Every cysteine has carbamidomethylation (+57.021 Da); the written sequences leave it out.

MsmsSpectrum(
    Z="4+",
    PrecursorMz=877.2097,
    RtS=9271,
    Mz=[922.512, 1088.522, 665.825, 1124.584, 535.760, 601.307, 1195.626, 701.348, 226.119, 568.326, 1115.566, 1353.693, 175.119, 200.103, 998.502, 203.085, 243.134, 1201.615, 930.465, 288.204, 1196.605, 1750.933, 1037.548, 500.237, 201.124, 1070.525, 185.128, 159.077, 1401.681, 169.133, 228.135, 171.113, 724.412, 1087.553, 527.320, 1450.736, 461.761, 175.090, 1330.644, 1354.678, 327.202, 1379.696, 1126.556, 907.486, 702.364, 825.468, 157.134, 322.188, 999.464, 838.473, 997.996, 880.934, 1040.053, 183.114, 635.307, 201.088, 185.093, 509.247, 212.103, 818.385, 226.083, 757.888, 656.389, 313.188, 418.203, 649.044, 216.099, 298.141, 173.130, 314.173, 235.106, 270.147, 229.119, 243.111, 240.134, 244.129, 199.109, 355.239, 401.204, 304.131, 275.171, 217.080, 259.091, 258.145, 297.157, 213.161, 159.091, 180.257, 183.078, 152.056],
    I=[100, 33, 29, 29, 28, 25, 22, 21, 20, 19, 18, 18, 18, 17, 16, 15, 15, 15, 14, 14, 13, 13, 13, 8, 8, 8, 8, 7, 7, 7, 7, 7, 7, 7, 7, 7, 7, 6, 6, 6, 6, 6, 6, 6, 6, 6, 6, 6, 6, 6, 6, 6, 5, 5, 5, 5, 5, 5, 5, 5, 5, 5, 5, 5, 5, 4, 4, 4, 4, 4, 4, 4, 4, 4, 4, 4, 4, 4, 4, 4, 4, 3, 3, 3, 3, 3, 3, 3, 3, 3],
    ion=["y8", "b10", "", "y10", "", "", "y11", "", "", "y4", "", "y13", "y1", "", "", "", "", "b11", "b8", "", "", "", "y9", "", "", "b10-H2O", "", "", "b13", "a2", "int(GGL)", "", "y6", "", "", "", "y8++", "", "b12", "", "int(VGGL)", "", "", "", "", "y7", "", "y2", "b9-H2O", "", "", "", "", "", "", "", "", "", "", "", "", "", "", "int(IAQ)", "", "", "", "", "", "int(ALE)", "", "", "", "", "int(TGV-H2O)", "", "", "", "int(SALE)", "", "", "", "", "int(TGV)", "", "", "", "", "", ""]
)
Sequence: VPFETQDLSALEAIAQVGGLISAASDPTGVFVFR - probable, 90%
Mods: none
Molecular formula: C159H249N39O50
Monoisotopic mass: 3504.8141 Da
Precursor error: -1.2 ppm
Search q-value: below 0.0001
From protein: Polysaccharide biosynthesis/export protein (SPO1756, Q5LSL1)
Protein positions: 263-296
Organism: Ruegeria pomeroyi
Residues the ladder does not order: V1-L8, S9-A10, I14-I21, S22-A23, G29-V30, F31-V32

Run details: The study covers Alteromonas macleodii and Ruegeria pomeroyi DSS-3. Experimental condition: strain: DSS-3; material: cells; medium: glucose + acetate. Proteins were digested with trypsin. The measurements were made on Orbitrap Fusion.